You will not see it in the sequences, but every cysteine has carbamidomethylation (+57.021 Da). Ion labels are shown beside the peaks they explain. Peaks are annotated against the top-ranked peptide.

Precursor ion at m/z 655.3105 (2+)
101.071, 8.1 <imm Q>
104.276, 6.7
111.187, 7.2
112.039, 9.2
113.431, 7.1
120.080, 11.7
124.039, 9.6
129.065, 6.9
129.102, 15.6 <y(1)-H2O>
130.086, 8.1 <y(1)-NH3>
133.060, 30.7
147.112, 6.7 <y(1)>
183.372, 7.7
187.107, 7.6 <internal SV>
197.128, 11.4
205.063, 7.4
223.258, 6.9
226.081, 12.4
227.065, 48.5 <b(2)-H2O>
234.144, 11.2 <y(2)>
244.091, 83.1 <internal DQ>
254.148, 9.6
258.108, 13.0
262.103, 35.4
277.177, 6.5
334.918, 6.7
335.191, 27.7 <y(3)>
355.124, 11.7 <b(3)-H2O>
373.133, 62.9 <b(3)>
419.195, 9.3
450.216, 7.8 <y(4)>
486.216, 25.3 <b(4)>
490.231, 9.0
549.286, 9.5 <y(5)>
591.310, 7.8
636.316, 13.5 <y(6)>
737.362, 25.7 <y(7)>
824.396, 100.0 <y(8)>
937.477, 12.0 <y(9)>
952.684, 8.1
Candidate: [Acetyl]-SDQISTSVDTSK
Chance of being right: 0.99
Chemical formula: C52H88N14O25
Explained intensity: 67%
Bonds covered: 9 of 11
Protein's organism: Brugia malayi
Observed mass: 1308.606 Da
Residues whose order the peaks leave open: S1-Q3

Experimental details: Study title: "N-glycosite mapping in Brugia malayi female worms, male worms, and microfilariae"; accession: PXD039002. Derived from Brugia malayi. Experimental condition: material: whole worms; time: adult female; treatment: PNGase F deglycosylation in 18O water; extract: total tryptic peptides (no enrichment). Digestion of the proteins employed trypsin. Tandem mass spectra were obtained on Q Exactive by means of HCD fragmentation.